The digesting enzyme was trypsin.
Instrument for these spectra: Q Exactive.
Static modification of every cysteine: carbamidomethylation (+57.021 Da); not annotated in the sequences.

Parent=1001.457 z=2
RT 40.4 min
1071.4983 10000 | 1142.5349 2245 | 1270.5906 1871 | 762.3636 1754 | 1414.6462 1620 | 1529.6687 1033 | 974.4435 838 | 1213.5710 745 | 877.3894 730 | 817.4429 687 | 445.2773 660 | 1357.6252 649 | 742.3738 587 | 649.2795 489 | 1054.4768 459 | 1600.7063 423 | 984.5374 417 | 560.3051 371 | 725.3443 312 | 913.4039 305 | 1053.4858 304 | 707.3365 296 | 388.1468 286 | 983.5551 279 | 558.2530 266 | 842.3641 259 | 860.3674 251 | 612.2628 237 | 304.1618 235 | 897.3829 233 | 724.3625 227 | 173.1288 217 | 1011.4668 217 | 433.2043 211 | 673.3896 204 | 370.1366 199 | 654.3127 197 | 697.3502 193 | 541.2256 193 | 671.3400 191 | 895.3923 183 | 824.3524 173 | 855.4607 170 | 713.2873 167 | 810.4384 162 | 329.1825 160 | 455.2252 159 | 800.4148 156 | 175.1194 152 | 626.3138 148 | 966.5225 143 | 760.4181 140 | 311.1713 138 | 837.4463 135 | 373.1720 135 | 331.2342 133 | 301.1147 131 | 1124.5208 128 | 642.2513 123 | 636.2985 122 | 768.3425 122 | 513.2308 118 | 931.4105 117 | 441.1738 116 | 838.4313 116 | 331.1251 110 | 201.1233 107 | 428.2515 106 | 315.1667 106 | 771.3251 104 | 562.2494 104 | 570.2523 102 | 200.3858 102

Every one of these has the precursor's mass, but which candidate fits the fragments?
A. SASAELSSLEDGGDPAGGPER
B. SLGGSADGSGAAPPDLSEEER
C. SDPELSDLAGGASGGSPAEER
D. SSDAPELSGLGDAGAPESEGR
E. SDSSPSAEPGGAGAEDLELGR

B = SLGGSADGSGAAPPDLSEEER. Looking at matched b and y ions, we get 2 for A, 20 for B, 3 for C, 1 for D and 1 for E.

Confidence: 0.99
Identified fragments:
173.1288  a2
175.1194  y1
201.1233  b2
304.1618  y2
315.1667  b4
331.1251  internal GSAD
433.2043  y3
455.2252  b6-H2O
562.2494  y4
570.2523  b7-H2O
649.2795  y5
762.3636  y6
771.3251  b10-H2O
842.3641  b11-H2O
860.3674  b11
877.3894  y7
913.4039  b12-H2O
931.4105  b12
974.4435  y8
1053.4858  y9-H2O
1054.4768  y9-NH3
1071.4983  y9
1124.5208  y10-H2O
1142.5349  y10
1213.5710  y11
1270.5906  y12
1357.6252  y13
1414.6462  y14
1529.6687  y15
1600.7063  y16